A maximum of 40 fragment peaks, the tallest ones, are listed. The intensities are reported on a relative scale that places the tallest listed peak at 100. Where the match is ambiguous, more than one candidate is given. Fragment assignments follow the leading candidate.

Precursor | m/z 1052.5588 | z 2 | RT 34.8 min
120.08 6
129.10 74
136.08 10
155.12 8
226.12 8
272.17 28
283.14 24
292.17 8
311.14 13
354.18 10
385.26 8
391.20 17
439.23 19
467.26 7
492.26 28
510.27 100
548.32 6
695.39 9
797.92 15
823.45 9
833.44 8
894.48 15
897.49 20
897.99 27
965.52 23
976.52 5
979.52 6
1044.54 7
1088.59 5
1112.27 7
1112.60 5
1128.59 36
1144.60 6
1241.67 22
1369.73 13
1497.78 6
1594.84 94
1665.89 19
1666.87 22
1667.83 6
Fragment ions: y2+ 272.17 | y3+ 385.26 | y4+ 548.32 | y5+ 695.39 | y6+ 823.45 | y7+ 894.48 | y8+ 965.52 | y9+ 1128.59 | y10+ 1241.67 | y11+ 1369.73 | y12+ 1497.78 | y13+ 1594.84 | y13++ 797.92 | y14+ 1665.89 | y14++ 833.44 | y15++ 897.49 | b2+ 311.14 | b3+ 439.23 | b4+ 510.27 | b8+ 976.52 | b4-H2O+ 492.26 | a2+ 283.14 | int(PQ) 226.12 | int(YK) 292.17 | int(PQQ) 354.18 | int(PQQL) 467.26 | immonium F 120.08 | immonium Y 136.08 | y15++ isotope 897.99 | y14+ isotope 1666.87
Putative IDs: {"FYKAPQQLYAAQFYIPR": "secure, 99%"}
Chemical formula: C103H146N24O24
Error: +4.2 ppm
Matched intensity: 82%
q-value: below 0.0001
From protein: PA14 domain-containing protein (Amuc_1246, B2URI6)
Species: Akkermansia muciniphila
Measured neutral mass: 2103.103 Da

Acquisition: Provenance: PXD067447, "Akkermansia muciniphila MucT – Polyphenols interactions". organism=Akkermansia muciniphila ATCC BAA-835. Conditions of this sample: strain: MucT (ATCC BAA-835); material: cells; medium: basal medium; treatment: vehicle control; time: 21 h. Proteins were subjected to digestion with trypsin. The peptide ions were fragmented by HCD; the mass spectrometer was Orbitrap Exploris 480.